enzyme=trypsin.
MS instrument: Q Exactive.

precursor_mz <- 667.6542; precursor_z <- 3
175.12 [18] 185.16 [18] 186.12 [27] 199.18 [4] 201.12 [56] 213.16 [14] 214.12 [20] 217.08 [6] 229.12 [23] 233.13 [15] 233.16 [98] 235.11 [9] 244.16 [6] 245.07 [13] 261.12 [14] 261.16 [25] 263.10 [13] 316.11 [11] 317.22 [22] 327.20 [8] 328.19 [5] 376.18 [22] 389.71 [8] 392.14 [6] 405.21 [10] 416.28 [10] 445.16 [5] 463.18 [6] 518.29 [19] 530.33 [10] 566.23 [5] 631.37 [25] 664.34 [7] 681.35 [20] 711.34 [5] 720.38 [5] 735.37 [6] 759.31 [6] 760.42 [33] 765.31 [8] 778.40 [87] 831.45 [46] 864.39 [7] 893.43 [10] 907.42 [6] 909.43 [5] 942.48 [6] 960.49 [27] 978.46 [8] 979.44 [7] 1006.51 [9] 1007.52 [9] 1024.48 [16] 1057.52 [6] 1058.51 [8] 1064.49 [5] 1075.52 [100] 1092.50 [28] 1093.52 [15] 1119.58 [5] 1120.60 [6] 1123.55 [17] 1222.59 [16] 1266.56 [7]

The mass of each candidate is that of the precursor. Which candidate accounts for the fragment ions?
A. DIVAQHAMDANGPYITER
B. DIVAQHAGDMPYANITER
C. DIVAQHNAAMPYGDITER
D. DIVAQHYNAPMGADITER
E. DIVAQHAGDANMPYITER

E, namely DIVAQHAGDANMPYITER.

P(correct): 99%
Fragment assignments: y1+ at 175.12, a2+ at 201.12, b2+ at 229.12, b3+ at 328.19, y6++ at 389.71, y3+ at 405.21, y4+ at 518.29, b6+ at 664.34, y5+ at 681.35, b7+ at 735.37, y6+ at 778.40, b9+ at 907.42, b10+ at 978.46, b11+ at 1092.50, y11+ at 1266.56